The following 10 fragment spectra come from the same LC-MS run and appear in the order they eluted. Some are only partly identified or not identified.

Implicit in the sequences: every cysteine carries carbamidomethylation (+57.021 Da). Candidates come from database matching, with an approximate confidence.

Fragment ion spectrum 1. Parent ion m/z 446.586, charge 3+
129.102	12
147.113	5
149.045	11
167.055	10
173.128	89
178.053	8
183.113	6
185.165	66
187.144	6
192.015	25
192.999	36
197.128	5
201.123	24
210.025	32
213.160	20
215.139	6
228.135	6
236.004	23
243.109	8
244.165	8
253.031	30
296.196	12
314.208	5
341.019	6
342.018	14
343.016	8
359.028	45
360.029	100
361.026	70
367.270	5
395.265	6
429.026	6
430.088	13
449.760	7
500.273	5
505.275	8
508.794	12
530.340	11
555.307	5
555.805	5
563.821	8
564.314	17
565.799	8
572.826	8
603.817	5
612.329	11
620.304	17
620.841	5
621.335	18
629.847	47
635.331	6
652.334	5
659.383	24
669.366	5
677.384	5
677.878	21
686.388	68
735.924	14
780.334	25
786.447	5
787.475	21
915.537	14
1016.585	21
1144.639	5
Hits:
1) ARGHQLEELRK as its M+1 isotope | 0.40
2) other | 0.60
Fragment matches: 147.113 (y1), 787.475 (y6), 915.537 (y7), 555.307 (y9^2), 129.102 (y1-H2O), 449.760 (y7-NH3^2), 555.805 (y9^2 M+1)

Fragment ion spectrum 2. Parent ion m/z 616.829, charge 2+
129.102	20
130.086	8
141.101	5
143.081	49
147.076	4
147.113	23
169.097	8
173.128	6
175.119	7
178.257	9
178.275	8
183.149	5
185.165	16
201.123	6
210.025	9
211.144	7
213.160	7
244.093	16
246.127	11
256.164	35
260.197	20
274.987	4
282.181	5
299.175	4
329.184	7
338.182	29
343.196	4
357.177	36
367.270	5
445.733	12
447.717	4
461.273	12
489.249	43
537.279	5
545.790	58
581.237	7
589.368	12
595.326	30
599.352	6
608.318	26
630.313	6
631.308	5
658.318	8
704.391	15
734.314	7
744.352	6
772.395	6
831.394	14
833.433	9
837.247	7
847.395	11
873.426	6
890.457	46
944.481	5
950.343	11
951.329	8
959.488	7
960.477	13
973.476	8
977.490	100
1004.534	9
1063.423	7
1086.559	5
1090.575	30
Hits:
1) (carb)-VLSGEDKSNIK | 0.85
2) other | 0.15
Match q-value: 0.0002
Fragment matches: 147.113 (y1), 260.197 (y2), 461.273 (y4), 589.368 (y5), 704.391 (y6), 833.433 (y7), 890.457 (y8), 445.733 (y8^2), 977.490 (y9), 489.249 (y9^2), 1090.575 (y10), 545.790 (y10^2), 143.081 (b1), 256.164 (b2), 343.196 (b3), 129.102 (y1-H2O), 130.086 (y1-NH3), 873.426 (y8-NH3), 959.488 (y9-H2O), 537.279 (y10-NH3^2), 608.318 (prec-NH3^2), 173.128 (internal LS-CO), 201.123 (internal LS)

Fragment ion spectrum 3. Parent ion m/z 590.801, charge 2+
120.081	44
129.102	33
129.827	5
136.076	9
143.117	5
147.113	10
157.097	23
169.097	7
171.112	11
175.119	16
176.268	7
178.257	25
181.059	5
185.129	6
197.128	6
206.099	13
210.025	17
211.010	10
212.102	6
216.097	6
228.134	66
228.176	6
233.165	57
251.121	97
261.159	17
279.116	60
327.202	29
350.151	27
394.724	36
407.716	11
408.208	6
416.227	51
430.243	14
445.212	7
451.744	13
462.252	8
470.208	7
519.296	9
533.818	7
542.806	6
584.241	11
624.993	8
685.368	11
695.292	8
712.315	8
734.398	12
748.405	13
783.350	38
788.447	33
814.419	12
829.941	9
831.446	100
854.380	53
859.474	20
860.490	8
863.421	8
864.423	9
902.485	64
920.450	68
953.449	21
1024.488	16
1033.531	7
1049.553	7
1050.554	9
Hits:
1) MFAPTK(carb)TWR | 0.85
2) other | 0.15
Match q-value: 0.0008
Species: Mus musculus
Fragment matches: 175.119 (y1), 734.398 (y5), 831.446 (y6), 416.227 (y6^2), 902.485 (y7), 451.744 (y7^2), 1049.553 (y8), 279.116 (b2), 350.151 (b3), 814.419 (y6-NH3), 407.716 (y6-NH3^2), 251.121 (a2), 120.081 (F immonium)

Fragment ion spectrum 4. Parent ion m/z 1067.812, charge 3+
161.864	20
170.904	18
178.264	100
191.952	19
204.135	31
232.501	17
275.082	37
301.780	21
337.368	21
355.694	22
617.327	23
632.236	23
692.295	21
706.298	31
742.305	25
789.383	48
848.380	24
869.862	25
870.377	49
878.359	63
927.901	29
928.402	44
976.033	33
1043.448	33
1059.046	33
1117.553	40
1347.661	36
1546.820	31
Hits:
1) CNVSNTHTSHCLASGEVMVNTLGDLQGN(deam)GK | 0.90
Species: Mus musculus
Fragment matches: 204.135 (y2), 617.327 (y6), 789.383 (y8), 1117.553 (y11), 1347.661 (y13), 275.082 (b2), 706.298 (b12^2), 878.359 (b16^2), 927.901 (b17^2), 928.402 (b17^2 M+1)

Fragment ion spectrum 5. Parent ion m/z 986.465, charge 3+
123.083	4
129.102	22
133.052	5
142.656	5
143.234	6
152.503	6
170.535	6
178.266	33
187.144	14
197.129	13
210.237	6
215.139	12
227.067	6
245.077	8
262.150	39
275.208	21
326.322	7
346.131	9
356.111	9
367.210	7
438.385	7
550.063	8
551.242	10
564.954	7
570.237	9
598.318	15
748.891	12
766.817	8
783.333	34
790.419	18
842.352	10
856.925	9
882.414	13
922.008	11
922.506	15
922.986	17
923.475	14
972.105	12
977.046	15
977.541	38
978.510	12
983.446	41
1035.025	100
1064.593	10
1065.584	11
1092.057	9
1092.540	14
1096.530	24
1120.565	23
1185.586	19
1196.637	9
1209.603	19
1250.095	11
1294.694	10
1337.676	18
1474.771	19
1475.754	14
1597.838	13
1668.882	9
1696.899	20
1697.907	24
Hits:
1) LTEDEEGN(deam)PQLQQHQLITVTMSSDSR | 0.80
2) LTEDEEGNPQLQQHQLITVTMSSDSR as its M+1 isotope | 0.05
3) other | 0.15
The 1 Da shift has two readings: isotope or deamidation.
Species: Mus musculus
Fragment matches (top candidate): 262.150 (y2), 551.242 (y5), 783.333 (y7), 983.446 (y9), 1096.530 (y10), 1337.676 (y12), 1035.025 (y18^2), 1092.540 (y19^2), 1250.095 (y22^2), 215.139 (b2), 856.925 (y15-H2O^2), 197.129 (b2-H2O), 570.237 (b5-H2O), 187.144 (a2), 227.067 (internal ED-H2O), 245.077 (internal ED)

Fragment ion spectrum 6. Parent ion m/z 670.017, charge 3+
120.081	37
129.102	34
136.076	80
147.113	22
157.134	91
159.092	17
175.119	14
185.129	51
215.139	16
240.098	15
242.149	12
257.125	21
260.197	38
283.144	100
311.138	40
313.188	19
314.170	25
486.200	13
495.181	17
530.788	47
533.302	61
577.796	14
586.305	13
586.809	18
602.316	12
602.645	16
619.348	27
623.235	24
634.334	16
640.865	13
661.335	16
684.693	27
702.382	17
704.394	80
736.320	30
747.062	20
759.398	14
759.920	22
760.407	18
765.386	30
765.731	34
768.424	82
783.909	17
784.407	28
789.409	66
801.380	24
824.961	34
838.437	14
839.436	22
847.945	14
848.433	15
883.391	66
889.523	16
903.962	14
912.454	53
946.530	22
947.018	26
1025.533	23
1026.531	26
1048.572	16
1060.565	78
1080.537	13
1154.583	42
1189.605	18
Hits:
1) ALQQYTLEPSEKPFDLK as its M+1 isotope | 0.45
2) ALQQ(deam)YTLEPSEKPFDLK | 0.25
3) ALQ(deam)QYTLEPSEKPFDLK | 0.15
Species: Mus musculus
Fragment matches (top candidate): 147.113 (y1), 260.197 (y2), 619.348 (y5), 1060.565 (y9), 530.788 (y9^2), 1189.605 (y10), 702.382 (y12^2), 783.909 (y13^2), 847.945 (y14^2), 185.129 (b2), 313.188 (b3), 129.102 (y1-H2O), 602.316 (y5-NH3), 839.436 (y14-NH3^2), 586.305 (b5-H2O), 1026.531 (b9-H2O), 157.134 (a2), 120.081 (F immonium), 136.076 (Y immonium), 784.407 (y13^2 M+1)

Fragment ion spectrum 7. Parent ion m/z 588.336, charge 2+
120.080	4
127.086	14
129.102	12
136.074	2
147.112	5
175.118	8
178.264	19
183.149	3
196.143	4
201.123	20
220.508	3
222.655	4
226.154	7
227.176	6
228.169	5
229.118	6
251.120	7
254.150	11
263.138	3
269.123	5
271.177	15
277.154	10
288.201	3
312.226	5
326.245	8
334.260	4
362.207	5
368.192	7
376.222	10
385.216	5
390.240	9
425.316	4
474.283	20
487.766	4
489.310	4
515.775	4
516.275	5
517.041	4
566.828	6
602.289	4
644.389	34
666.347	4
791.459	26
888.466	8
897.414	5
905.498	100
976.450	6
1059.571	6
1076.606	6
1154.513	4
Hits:
1) VK(carb)NFGIWLR | 0.80
2) (carb)-VKNFGIWLR | 0.10
The peaks do not settle the modification site.
Species: Mus musculus
Fragment matches (top candidate): 175.118 (y1), 288.201 (y2), 474.283 (y3), 644.389 (y5), 791.459 (y6), 905.498 (y7), 1076.606 (y8), 271.177 (b2), 385.216 (b3), 888.466 (b7), 1059.571 (y8-NH3), 254.150 (b2-NH3), 368.192 (b3-NH3), 120.080 (F immonium)

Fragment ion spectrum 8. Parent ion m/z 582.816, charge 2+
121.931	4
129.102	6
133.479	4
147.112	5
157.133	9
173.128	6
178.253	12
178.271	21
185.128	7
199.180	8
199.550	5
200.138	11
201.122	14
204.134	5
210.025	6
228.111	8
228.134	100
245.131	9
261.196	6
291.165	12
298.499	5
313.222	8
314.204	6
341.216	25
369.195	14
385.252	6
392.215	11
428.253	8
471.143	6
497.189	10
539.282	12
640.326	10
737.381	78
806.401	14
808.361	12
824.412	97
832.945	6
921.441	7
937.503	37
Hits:
1) (carb)-ALLSPTFTSGK | 0.85
2) other | 0.15
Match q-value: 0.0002
Fragment matches: 147.112 (y1), 204.134 (y2), 291.165 (y3), 392.215 (y4), 539.282 (y5), 640.326 (y6), 737.381 (y7), 369.195 (y7^2), 824.412 (y8), 937.503 (y9), 228.134 (b2), 341.216 (b3), 428.253 (b4), 129.102 (y1-H2O), 806.401 (y8-H2O), 200.138 (a2), 313.222 (a3), 173.128 (internal LS-CO), 201.122 (internal LS)

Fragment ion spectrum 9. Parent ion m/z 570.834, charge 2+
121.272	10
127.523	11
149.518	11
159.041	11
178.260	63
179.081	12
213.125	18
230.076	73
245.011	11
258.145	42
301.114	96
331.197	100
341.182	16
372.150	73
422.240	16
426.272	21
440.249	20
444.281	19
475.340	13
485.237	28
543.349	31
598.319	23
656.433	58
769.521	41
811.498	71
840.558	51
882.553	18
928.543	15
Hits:
1) (carb)-DAAAILVLPSK | 0.90
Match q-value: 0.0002
Species: Mus musculus
Fragment matches: 331.197 (y3), 444.281 (y4), 543.349 (y5), 656.433 (y6), 769.521 (y7), 840.558 (y8), 159.041 (b1), 230.076 (b2), 301.114 (b3), 372.150 (b4), 485.237 (b5), 598.319 (b6), 426.272 (y4-H2O)

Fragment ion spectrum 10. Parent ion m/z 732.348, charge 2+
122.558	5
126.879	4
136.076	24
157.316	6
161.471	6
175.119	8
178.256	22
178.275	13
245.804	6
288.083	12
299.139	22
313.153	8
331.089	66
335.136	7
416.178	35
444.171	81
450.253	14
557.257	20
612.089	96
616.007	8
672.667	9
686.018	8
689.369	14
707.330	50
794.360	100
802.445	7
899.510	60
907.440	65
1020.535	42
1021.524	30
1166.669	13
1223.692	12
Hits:
1) (carb)-GDDILLSPCFQR | 0.85
2) other | 0.15
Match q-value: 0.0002
Species: Mus musculus
Fragment matches: 175.119 (y1), 707.330 (y5), 794.360 (y6), 907.440 (y7), 1020.535 (y8), 331.089 (b3), 444.171 (b4), 557.257 (b5), 416.178 (a4)

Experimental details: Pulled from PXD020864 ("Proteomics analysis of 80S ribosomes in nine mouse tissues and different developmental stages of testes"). Organism: Mus musculus. Conditions of this sample: material: liver; time: adult; extract: 80S ribosome (monosome) proteins. For digestion, trypsin was used. Acquisition details: instrument Orbitrap Fusion Lumos, fragmentation HCD.